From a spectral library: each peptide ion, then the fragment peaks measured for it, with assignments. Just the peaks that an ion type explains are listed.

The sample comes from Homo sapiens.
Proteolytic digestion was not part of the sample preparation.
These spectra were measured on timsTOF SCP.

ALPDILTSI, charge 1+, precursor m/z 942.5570
(510.293 | 100) b5
(758.431 | 99) y7
(326.173 | 86) int(LPD)
(439.257 | 68) int(LPDI)
(623.378 | 57) b6
(540.306 | 55) int(PDILT)
(397.211 | 43) b4
(482.302 | 43) a5
(706.418 | 30) b7-H2O
(724.424 | 26) b7
(811.457 | 21) b8
(595.376 | 19) a6
(627.342 | 18) int(PDILTS)
(793.452 | 11) b8-H2O
(740.424 | 11) y7-H2O
(546.348 | 7) y5
(415.261 | 7) y4-H2O
(433.270 | 7) y4
(320.181 | 6) y3
(302.172 | 6) y3-H2O
(783.464 | 6) a8
(661.389 | 5) y6
Probability correct: 98%

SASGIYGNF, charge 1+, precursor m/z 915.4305
(500.217 | 100) y4
(416.217 | 67) b5
(388.221 | 51) a5
(561.269 | 49) b6-H2O
(898.405 | 48) precursor-NH3
(733.319 | 42) b8-NH3
(579.278 | 40) b6
(551.285 | 35) a6
(636.306 | 32) b7
(757.355 | 30) y7
(303.132 | 29) b4
(618.289 | 24) b7-H2O
(608.306 | 19) a7
(750.348 | 19) b8
(398.207 | 19) b5-H2O
(722.348 | 17) a8
(483.191 | 14) y4-NH3
(897.421 | 13) precursor-H2O
(670.320 | 13) y6
(285.122 | 12) b4-H2O
(421.208 | 11) int(SGIY)
(335.141 | 9) int(YGN)
(732.332 | 9) b8-H2O
(613.298 | 7) y5
Probability correct: 99%

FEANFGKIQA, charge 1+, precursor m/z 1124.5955
(907.465 | 100) b8
(777.423 | 57) y7
(889.458 | 54) b8-H2O
(848.464 | 50) y8
(1035.543 | 39) b9
(794.379 | 38) b7
(462.197 | 34) b4
(609.268 | 26) b5
(666.287 | 20) b6
(592.239 | 18) b5-NH3
(663.394 | 16) y6
(649.249 | 12) b6-NH3
(831.439 | 12) y8-NH3
(581.279 | 11) a5
(315.128 | 10) int(EAN)
Probability correct: 99%

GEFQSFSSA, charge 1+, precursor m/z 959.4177
(549.230 | 100) b5
(678.286 | 79) b6-H2O
(696.299 | 54) b6
(765.325 | 52) b7-H2O
(532.215 | 46) b5-NH3
(783.335 | 44) b7
(276.137 | 42) int(FQ)
(462.197 | 42) b4
(626.283 | 33) y6
(668.304 | 32) a6
(334.142 | 31) b3
(498.222 | 31) y5
(773.345 | 31) y7
(531.223 | 27) b5-H2O
(363.171 | 20) int(FQS)
(853.358 | 19) b8-NH3
(942.409 | 19) precursor-NH3
(411.193 | 18) y4
(755.343 | 17) y7-H2O
(444.186 | 15) b4-H2O
(870.367 | 15) b8
(322.142 | 14) int(SFS)
(450.202 | 13) int(QSFS)
(345.157 | 13) int(FQS-H2O)
(393.183 | 12) y4-H2O
(608.274 | 12) y6-H2O
(521.238 | 11) a5
Probability correct: 99%

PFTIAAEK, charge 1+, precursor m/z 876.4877
(730.369 | 100) b7
(346.177 | 82) b3
(632.355 | 54) y6
(530.302 | 52) b5
(418.234 | 48) y4
(601.336 | 37) b6
(459.262 | 30) b4
(712.366 | 28) b7-H2O
(531.312 | 24) y5
(347.188 | 23) y3
(614.332 | 19) y6-H2O
(583.327 | 15) b6-H2O
(512.289 | 14) b5-H2O
(502.297 | 14) a5
(441.255 | 11) b4-H2O
(573.344 | 10) a6
(858.468 | 9) precursor-H2O
(245.130 | 9) b2
(400.225 | 7) y4-H2O
Probability correct: 99%

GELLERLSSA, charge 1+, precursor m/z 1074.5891
(1057.580 | 100) precursor-NH3
(888.521 | 87) y8
(533.306 | 84) y5
(681.359 | 71) b6-NH3
(794.449 | 67) b7-NH3
(698.383 | 66) b6
(811.473 | 56) b7
(1056.573 | 40) precursor-H2O
(662.355 | 29) y6
(516.275 | 28) y5-NH3
(300.159 | 26) b3
(870.500 | 24) y8-H2O
(413.240 | 22) b4
(264.123 | 22) y3
(758.405 | 18) y7-NH3
(542.281 | 17) b5
(359.200 | 17) y4-H2O
(243.137 | 17) int(EL)
Probability correct: 99%